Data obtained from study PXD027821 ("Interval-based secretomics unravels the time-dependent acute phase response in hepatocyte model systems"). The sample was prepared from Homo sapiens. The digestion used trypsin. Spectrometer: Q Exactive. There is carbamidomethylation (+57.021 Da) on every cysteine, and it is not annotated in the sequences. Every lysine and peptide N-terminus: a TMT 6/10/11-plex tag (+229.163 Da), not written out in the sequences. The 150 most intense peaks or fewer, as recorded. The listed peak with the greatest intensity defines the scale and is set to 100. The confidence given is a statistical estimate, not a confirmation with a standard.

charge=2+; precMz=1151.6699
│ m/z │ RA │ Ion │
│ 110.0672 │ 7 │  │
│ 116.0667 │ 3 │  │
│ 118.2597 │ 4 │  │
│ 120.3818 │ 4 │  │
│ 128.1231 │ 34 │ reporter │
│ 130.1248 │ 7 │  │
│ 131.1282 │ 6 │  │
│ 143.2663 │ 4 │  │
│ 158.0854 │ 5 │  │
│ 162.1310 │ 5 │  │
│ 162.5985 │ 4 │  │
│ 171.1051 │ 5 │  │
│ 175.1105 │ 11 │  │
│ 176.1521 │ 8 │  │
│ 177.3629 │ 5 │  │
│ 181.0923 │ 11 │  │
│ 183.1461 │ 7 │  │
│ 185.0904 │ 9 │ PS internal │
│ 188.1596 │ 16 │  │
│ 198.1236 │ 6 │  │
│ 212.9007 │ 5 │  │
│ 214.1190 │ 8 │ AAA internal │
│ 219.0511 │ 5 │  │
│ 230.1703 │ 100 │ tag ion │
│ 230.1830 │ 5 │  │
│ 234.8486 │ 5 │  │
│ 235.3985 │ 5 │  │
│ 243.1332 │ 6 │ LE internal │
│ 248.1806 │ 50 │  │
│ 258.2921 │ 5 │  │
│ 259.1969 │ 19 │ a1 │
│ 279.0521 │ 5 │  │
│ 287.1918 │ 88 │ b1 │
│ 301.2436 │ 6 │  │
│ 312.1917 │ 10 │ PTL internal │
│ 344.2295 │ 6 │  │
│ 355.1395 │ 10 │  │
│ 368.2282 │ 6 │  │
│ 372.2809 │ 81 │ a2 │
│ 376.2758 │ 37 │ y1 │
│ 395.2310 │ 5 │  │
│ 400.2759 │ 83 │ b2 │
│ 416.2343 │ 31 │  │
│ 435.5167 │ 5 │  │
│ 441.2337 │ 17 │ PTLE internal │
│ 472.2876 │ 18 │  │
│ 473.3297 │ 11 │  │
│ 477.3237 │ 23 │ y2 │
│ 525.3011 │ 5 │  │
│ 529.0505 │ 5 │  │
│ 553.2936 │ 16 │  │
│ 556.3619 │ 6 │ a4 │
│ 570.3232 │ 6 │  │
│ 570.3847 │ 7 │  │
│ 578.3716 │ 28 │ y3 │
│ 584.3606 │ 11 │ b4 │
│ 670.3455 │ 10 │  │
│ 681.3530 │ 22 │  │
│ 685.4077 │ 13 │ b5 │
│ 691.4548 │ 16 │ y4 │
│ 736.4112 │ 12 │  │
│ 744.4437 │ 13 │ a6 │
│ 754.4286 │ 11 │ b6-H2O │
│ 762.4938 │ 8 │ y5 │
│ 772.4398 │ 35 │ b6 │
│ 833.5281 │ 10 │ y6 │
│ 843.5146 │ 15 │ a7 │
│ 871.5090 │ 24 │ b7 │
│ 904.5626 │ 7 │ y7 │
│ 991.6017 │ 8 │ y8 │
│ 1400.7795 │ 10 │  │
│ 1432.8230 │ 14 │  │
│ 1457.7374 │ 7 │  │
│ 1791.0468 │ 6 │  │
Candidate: GIPSTSVPTLESAAAITTK (secure, 99%)
PTMs: only the fixed ones
Chemical formula: C96[13C]8H178N22[15N]2O33
Calculated mass: 2301.3197 Da
Error: +2.4 ppm
Matched intensity: 63%
From protein: Phosphatase and actin regulator 4 (PHACTR4, Q8IZ21)
Neutral mass: 2301.325 Da
Order taken from the database: P3-S4, P8-E11